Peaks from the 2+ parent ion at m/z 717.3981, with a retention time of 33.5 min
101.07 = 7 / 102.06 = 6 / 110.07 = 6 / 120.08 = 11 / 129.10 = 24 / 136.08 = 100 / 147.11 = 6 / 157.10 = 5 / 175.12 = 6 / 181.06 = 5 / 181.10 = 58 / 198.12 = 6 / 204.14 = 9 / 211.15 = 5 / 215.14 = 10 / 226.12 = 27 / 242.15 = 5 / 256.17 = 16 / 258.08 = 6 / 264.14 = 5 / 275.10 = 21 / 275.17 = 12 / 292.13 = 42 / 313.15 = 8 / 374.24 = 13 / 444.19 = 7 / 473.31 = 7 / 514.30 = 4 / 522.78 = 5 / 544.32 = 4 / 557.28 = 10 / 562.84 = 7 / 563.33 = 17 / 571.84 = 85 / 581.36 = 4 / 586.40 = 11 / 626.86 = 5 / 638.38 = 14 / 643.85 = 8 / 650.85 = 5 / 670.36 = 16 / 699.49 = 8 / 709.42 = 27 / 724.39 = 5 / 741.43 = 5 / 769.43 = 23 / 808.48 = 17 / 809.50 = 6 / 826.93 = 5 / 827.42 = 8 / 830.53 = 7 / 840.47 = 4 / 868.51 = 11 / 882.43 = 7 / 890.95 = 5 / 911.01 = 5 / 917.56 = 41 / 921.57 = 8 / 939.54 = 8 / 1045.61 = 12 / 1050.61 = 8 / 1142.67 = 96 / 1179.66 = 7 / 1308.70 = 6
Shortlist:
* YQPQSMLLVVAGK, probability 99%
Calculated mass: 1432.7748 Da
Precursor mass error: +4.8 ppm
Share of listed intensity explained: 63%
Fragment annotation:
101.07 = 7 (Q immonium) / 102.06 = 6 (?) / 110.07 = 6 (?) / 120.08 = 11 (?) / 129.10 = 24 (y1-H2O) / 136.08 = 100 (Y immonium) / 147.11 = 6 (y1) / 157.10 = 5 (?) / 175.12 = 6 (?) / 181.06 = 5 (?) / 181.10 = 58 (?) / 198.12 = 6 (internal QP-CO) / 204.14 = 9 (y2) / 211.15 = 5 (?) / 215.14 = 10 (?) / 226.12 = 27 (internal QP) / 242.15 = 5 (?) / 256.17 = 16 (?) / 258.08 = 6 (?) / 264.14 = 5 (a2) / 275.10 = 21 (b2-NH3) / 275.17 = 12 (y3) / 292.13 = 42 (b2) / 313.15 = 8 (internal PQS) / 374.24 = 13 (y4) / 444.19 = 7 (internal PQSM) / 473.31 = 7 (y5) / 514.30 = 4 (y10-H2O(2+)) / 522.78 = 5 (?) / 544.32 = 4 (?) / 557.28 = 10 (internal PQSML) / 562.84 = 7 (y11-H2O(2+)) / 563.33 = 17 (y11-NH3(2+)) / 571.84 = 85 (y11(2+)) / 581.36 = 4 (?) / 586.40 = 11 (y6) / 626.86 = 5 (y12-H2O(2+)) / 638.38 = 14 (?) / 643.85 = 8 (?) / 650.85 = 5 (?) / 670.36 = 16 (internal PQSMLL) / 699.49 = 8 (?) / 709.42 = 27 (?) / 724.39 = 5 (?) / 741.43 = 5 (?) / 769.43 = 23 (?) / 808.48 = 17 (?) / 809.50 = 6 (?) / 826.93 = 5 (?) / 827.42 = 8 (?) / 830.53 = 7 (y8) / 840.47 = 4 (?) / 868.51 = 11 (?) / 882.43 = 7 (?) / 890.95 = 5 (?) / 911.01 = 5 (?) / 917.56 = 41 (y9) / 921.57 = 8 (?) / 939.54 = 8 (?) / 1045.61 = 12 (y10) / 1050.61 = 8 (?) / 1142.67 = 96 (y11) / 1179.66 = 7 (?) / 1308.70 = 6 (?)

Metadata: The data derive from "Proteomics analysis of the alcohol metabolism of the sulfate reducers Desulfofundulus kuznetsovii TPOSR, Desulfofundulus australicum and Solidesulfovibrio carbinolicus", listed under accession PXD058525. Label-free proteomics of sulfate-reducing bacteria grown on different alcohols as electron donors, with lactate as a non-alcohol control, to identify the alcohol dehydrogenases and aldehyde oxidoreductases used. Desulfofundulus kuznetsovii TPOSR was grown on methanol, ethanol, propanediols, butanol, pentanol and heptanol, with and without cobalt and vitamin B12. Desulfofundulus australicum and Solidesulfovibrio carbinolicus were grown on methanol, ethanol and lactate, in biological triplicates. Sample details: material: cells; genotype: wild type; treatment: electron donor: methanol; dose: 20 mM; medium: sulfate basal medium with cobalt and vitamin B12; time: mid-exponential phase. Proteins were cut into peptides with trypsin. Instrument = Orbitrap Exploris 480; fragmentation = HCD.